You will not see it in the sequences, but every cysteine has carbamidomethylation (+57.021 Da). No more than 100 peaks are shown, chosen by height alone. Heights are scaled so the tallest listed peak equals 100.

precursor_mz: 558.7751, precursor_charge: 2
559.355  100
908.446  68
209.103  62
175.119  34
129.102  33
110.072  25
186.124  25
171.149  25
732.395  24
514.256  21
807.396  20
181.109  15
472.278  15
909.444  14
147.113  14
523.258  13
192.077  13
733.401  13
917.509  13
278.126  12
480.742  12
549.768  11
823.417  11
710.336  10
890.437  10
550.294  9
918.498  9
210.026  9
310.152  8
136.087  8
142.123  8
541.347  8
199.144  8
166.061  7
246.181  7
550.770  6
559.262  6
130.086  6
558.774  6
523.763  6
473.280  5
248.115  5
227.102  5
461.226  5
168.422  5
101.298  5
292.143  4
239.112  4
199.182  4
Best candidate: AHTQEFIDR
Confidence in the match: 99%
Formula: C48H73N15O16
Monoisotopic mass: 1115.5360 Da
Precursor mass error: -0.3 ppm
Explained intensity: 43%
Cleavages seen: 5 of 8
Stretches of unproven order: Q4-E5, F6-D8
What each peak is:
- 110.072: imm. H
- 175.119: y1
- 181.109: a2
- 209.103: b2
- 239.112: HT internal
- 292.143: b3-H2O
- 310.152: b3
- 514.256: y8-H2O++
- 523.258: y8++
- 523.763: y8++ M+1
- 549.768: precursor-H2O++
- 550.294: y4
- 558.774: precursor++
- 807.396: y6
- 890.437: y7-H2O
- 908.446: y7
- 909.444: y7 M+1

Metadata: Proteins were digested with trypsin. Instrument and fragmentation method: Q Exactive, HCD.